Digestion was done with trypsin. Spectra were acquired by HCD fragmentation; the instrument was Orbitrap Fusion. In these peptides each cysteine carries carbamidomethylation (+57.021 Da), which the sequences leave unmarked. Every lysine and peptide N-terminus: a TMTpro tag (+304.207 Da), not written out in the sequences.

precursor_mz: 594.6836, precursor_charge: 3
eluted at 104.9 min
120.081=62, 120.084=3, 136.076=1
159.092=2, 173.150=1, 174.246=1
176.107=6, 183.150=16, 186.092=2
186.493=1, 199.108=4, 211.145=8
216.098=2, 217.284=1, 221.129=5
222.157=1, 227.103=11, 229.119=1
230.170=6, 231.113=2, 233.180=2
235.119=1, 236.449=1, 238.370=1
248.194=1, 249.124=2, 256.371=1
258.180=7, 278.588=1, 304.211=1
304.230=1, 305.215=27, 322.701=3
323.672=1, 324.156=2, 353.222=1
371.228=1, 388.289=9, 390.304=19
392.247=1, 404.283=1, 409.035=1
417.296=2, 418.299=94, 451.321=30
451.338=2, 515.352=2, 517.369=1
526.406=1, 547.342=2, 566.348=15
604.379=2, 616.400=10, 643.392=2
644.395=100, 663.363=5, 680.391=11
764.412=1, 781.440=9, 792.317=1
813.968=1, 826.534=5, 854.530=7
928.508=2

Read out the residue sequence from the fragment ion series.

Precursor: m/z 594.6836; charge: 3+; neutral mass: 1781.029 Da.

y series (read from the C-terminus; start 19.018, water plus a proton):
y1 451.321: +432.303 = K(+304.21)
y2 566.348: +115.027 = D
y3 680.391: +114.043 = N
y4 781.440: +101.049 = T
y5 928.508: +147.068 = F
What remains between the final y ion and the whole peptide (MH+)? 853.53 = a gap, left open

In the b series, reading runs from the N-terminus and begins at a proton (1.007):
b1 418.299: +417.292 = L/I with the terminal +304.21
b2 515.352: +97.053 = P
b3 644.395: +129.043 = E
b5 854.530: +210.135 = a gap that could be L/I + P

Putting the steps together: LPE<gap 210.135>FTNDK. This is not a full sequence. Each L may be isoleucine.

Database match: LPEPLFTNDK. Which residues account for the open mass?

210.135 Da is PL, whose residues add up to 210.137.
Its calculated mass is 1781.022 Da, and the precursor gives 1781.029.

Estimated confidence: 0.99
Peak identities: 451.321 (y1); 566.348 (y2); 680.391 (y3); 781.440 (y4); 928.508 (y5); 418.299 (b1); 515.352 (b2); 644.395 (b3); 854.530 (b5); 663.363 (y3-17); 764.412 (y4-17); 390.304 (a1); 616.400 (a3); 826.534 (a5); 183.150 (internal PL-28); 199.108 (internal PE-28); 211.145 (internal PL); 216.098 (internal TN); 221.129 (internal FT-28); 227.103 (internal PE); 231.113 (internal FT-18); 249.124 (internal FT); 324.156 (internal PEP); 120.081 (Imm-F); 305.215 (tag ion)